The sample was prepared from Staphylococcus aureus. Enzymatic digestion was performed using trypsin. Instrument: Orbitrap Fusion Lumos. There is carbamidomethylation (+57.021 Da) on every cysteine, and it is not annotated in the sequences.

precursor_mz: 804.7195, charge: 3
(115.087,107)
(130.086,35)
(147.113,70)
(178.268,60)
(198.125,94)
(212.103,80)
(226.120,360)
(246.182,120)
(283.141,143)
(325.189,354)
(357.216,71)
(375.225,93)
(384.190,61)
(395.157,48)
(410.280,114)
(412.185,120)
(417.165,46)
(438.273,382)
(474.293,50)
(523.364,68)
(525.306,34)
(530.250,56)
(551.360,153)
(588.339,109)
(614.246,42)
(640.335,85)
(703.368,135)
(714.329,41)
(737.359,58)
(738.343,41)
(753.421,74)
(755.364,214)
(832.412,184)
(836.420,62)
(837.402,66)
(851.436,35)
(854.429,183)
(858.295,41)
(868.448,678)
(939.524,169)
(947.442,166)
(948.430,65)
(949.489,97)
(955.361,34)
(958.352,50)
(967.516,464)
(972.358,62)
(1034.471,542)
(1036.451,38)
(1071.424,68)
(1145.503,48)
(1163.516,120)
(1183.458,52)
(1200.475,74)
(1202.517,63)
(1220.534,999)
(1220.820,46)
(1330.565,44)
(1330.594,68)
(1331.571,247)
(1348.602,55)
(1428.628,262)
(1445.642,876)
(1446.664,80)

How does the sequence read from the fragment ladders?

The precursor, m/z 804.7195 with charge state 3+, has neutral mass 2411.137 Da.

y series read C-terminus first; origin at water plus a proton (19.018):
y1 147.113: +128.095 = K
y2 246.182: +99.069 = V
y3 375.225: +129.043 = E
y4 474.293: +99.068 = V
y5 588.339: +114.046 = N
y6 703.368: +115.029 = D
y7 832.412: +129.044 = E
y8 947.442: +115.030 = D
y9 1034.471: +87.029 = S
y10 1163.516: +129.045 = E
y11 1220.534: +57.018 = G
y12 1348.602: +128.068 = Q
y13 1445.642: +97.040 = P
From the final y ion to the whole peptide (MH+): 966.50 = a gap of unknown composition

b ladder, read from the N-terminal end, beginning with a proton (1.007):
b? 325.189: +324.182 = a gap of unknown composition
b? 438.273: +113.084 = L/I
b? 551.360: +113.087 = L/I
b? 753.421: +202.061 = a gap consistent with A + M, or D + S
b? 868.448: +115.027 = D
b? 967.516: +99.068 = V

Combined: <324.182>LL<202.061>DVPQGESDEDNVEVK. These steps give only the mass of each gap. Read L as L or I.

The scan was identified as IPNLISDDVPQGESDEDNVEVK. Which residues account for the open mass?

Gap 324.182 -> IPN (324.180)
Gap 202.061 -> SD (202.059)
The peptide's calculated mass is 2411.134 Da.

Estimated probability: 99%
Peak identities: y1-17 130.086, y1 147.113, internal-PQ-28 198.125, internal-PN 212.103, internal-PQ 226.120, y2 246.182, internal-PQG 283.141, b3 325.189, y3-18 357.216, y3 375.225, a4 410.280, internal-PQGE 412.185, internal-SDDV 417.165, b4 438.273, y4 474.293, a5 523.364, internal-PNLIS 525.306, b5 551.360, y5 588.339, internal-PQGESD 614.246, internal-PNLISD 640.335, y6 703.368, y13-18^2 714.329, b7 753.421, y7 832.412, b8 868.448, a9 939.524, y8 947.442, b9 967.516, y9 1034.471, y10-18 1145.503, y10 1163.516, y11-18 1202.517, y11 1220.534, y12-18 1330.594, y12-17 1331.571, y12 1348.602, y13-17 1428.628, y13 1445.642